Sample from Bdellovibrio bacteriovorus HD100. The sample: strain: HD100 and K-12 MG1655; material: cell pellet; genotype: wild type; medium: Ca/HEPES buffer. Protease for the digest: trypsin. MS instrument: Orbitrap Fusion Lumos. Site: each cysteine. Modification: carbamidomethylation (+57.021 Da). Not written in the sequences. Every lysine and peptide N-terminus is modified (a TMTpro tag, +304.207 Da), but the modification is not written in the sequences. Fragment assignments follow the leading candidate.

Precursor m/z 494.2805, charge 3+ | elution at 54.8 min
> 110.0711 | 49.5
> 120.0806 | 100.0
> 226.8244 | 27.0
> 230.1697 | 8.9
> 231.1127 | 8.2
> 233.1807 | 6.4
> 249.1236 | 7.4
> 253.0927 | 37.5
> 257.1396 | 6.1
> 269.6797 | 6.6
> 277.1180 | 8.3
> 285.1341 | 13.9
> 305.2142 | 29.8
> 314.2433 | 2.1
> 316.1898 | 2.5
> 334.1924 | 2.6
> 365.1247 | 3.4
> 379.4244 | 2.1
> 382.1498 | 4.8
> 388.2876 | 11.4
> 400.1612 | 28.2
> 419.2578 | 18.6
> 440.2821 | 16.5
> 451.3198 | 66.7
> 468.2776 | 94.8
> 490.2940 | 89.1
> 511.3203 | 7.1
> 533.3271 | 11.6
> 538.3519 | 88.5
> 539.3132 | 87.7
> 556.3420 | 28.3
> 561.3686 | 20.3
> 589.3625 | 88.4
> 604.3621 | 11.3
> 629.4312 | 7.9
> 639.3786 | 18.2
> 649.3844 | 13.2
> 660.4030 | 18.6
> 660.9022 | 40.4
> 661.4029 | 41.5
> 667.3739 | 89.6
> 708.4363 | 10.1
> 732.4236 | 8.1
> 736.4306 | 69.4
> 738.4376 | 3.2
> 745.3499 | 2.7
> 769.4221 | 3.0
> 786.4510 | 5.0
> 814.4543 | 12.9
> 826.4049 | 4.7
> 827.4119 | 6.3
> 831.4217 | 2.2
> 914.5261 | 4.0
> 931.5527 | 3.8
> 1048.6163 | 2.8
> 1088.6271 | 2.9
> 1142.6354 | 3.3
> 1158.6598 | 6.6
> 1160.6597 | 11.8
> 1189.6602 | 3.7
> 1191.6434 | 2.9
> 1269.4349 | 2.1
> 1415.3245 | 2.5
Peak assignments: 120.0806 is imm F, 468.2776 is b1, 667.3739 is b3, 538.3519 is y2, 539.3132 is b2, 451.3198 is y1, 305.2142 is cleaved tag, 639.3786 is a3, 440.2821 is a1, 649.3844 is y3-18, 277.1180 is int(FE), 249.1236 is int(FE-28), 511.3203 is a2, 269.6797 is y2(2+)
First choice: YAQFESK
Confidence in the match: near certain, 99%
Formula: C56[13C]14H107N11[15N]4O19; Share of listed intensity explained: 45%; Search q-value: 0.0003; Precursor neutral mass: 1479.820 Da